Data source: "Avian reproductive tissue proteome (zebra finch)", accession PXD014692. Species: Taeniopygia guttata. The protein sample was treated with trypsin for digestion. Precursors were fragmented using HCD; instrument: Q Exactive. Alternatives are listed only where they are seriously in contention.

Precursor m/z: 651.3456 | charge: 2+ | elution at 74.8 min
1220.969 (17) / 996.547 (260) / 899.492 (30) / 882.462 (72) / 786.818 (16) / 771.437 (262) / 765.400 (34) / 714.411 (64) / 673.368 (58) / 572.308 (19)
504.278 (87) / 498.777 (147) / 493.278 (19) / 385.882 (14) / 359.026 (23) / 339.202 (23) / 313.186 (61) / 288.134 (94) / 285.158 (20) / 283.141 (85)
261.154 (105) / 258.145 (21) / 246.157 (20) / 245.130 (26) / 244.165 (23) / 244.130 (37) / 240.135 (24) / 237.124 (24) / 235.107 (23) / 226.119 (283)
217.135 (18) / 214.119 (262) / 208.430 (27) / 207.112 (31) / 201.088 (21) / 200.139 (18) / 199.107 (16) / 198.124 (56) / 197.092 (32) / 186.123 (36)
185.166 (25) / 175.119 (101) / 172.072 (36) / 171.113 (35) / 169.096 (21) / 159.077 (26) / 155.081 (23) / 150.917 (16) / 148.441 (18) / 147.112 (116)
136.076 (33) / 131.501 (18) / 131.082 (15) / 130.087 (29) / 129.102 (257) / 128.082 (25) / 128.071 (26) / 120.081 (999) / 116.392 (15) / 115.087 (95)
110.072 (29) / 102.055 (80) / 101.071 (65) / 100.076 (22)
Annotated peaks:
immonium Q: 101.071
immonium F: 120.081
y1-H2O: 129.102
y1-NH3: 130.087
a2: 131.082
y1: 147.112
int GP: 155.081
b2: 159.077
int VN-CO: 186.123
int PQ-CO: 198.124
int SF-CO: 207.112
int VN: 214.119
int FP-CO: 217.135
int PQ: 226.119
int SF: 235.107
int ISG-H2O: 240.135
y2-NH3: 244.130
int FP: 245.130
int ISG: 258.145
y2: 261.154
int PQG: 283.141
b3-H2O: 288.134
int PQGPI: 493.278
y10++: 498.777
y5: 504.278
y11++: 572.308
y7: 714.411
y8: 771.437
y9-NH3: 882.462
y9: 899.492
y10: 996.547
Putative peptide: ASFPQGPISGVNK, firm
Modifications: none; Elemental formula: C58H92N16O18; Calculated mass: 1300.6776 Da; Error: -0.7 ppm; Backbone bonds with an ion: 8 of 12; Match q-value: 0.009; Source protein: Acyl-protein thioesterase 1 (LYPLA1, A0A674HNX0); Residues: 150-162; Observed mass: 1300.677 Da